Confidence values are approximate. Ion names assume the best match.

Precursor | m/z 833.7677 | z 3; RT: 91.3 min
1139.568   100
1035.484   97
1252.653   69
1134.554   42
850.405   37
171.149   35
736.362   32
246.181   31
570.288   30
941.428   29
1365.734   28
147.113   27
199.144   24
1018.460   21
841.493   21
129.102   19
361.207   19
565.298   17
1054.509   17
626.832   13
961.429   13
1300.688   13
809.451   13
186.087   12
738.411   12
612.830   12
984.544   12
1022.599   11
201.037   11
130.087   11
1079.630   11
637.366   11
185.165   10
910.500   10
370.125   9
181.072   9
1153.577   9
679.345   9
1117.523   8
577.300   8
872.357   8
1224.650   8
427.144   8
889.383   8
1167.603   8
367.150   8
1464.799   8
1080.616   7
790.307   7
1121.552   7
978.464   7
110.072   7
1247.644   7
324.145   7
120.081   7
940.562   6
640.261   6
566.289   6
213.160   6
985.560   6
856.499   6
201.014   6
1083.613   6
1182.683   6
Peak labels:
147.11 y1 +K
246.18 y2 +V
361.21 y3 +D
565.30 y5 +GF
679.35 y6 +N
736.36 y7 +G
850.41 y8 +N
978.46 y9 +Q
1035.48 y10 +G
1134.55 y11 +V
1247.64 y12 +L
199.14 b2 +VV
637.37 b6
738.41 b7 +T
809.45 b8 +A
910.50 b9 +T
1139.57 b12 +GGD
570.29 b12++
1252.65 b13 +L
626.83 b13++
1365.73 b14 +L
1464.80 b15 +V
129.10 y1-H2O
130.09 y1-NH3
961.43 y9-NH3
1018.46 y10-NH3
1117.52 y11-NH3
1121.55 b12-H2O
171.15 a2
1224.65 a13
185.17 internal LV-CO
186.09 internal GQ
213.16 internal LV
110.07 immonium H
120.08 immonium F
What it could be:
- VVSTLHTATGGDLLVGQNGNGFDVK: very high
Modified residues: none
Elemental formula: C108H175N31O37
Intensity explained: 74%
Bond coverage: 17 of 24
From protein: Apolipophorin (GEV33_014302, A0A8J6LD42)
Position in protein: 874-898
Order not shown by the fragments: S3-H6, G10-D12, G21-F22

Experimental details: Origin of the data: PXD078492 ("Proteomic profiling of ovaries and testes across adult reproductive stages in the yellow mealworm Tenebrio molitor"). The sample comes from Tenebrio molitor. Conditions of this sample: material: ovary; time: 1 days post-eclosion. Proteins were cut into peptides with trypsin. Acquired on Q Exactive HF with HCD.